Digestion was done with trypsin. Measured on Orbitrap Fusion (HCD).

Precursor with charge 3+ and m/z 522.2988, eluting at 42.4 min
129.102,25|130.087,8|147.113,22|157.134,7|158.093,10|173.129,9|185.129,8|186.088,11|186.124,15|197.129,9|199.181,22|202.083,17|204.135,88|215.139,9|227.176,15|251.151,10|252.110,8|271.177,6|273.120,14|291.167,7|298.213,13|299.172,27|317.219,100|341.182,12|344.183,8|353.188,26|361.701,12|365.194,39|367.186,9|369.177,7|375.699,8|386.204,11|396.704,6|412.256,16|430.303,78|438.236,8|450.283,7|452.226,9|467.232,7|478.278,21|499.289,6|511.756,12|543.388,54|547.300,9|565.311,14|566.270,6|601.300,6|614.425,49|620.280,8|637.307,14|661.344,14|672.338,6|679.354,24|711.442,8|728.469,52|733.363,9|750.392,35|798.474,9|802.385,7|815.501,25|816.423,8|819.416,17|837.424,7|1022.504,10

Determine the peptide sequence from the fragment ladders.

Precursor neutral mass is 1563.875 Da (m/z 522.2988, charge state 3+).

From the C-terminus, the y series, with water plus one proton (19.018) as its origin:
y1 147.113: +128.095 = K
y2 204.135: +57.022 = G
y3 317.219: +113.084 = L/I
y4 430.303: +113.084 = L/I
y5 543.388: +113.085 = L/I
y6 614.425: +71.037 = A
y7 728.469: +114.044 = N
y8 815.501: +87.032 = S
Remainder from the last y ion to MH+: 749.38 = a gap of unknown composition

The b ladder begins at 1.007 (a proton) and is read from the N-terminus:
b? 365.194: +364.187 = a gap of unknown composition
b? 478.278: +113.084 = L/I
b? 565.311: +87.033 = S
b? 679.354: +114.043 = N
b? 750.392: +71.038 = A
b? 837.424: +87.032 = S
b? 1022.504: +185.080 = a gap (could be A + N, or G + Q, in either order)

That gives [364.187]LSNASNALLLGK; these steps do not settle the rest. Read L as L or I.

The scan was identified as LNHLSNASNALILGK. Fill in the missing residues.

LNH accounts for the 364.187 gap (calc. 364.186).
Total: 1563.873 Da calculated, 1563.875 Da from the precursor.

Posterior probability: 0.99
Interpreted peaks:
y1-H2O: 129.102
y1-NH3: 130.087
y1: 147.113
int AL-CO: 157.134
int NA-CO: 158.093
int AL: 185.129
int NA: 186.088
y2-H2O: 186.124
int LI-CO: 199.181
int SN: 202.083
y2: 204.135
int LI: 227.176
int HL: 251.151
int NH: 252.110
int SNA: 273.120
int ALI: 298.213
int NAL: 299.172
y3: 317.219
b3: 365.194
b7-NH3^2: 367.186
b7^2: 375.699
int LSNA: 386.204
int NALI: 412.256
y4: 430.303
a4: 450.283
int NHLS: 452.226
b9-H2O^2: 467.232
b4: 478.278
b10^2: 511.756
y5: 543.388
b5-H2O: 547.300
b5: 565.311
y6: 614.425
b6-H2O: 661.344
b6: 679.354
y7-NH3: 711.442
y7: 728.469
b7-NH3: 733.363
b7: 750.392
y8-NH3: 798.474
y8: 815.501
b8-H2O: 819.416
b8: 837.424
b10: 1022.504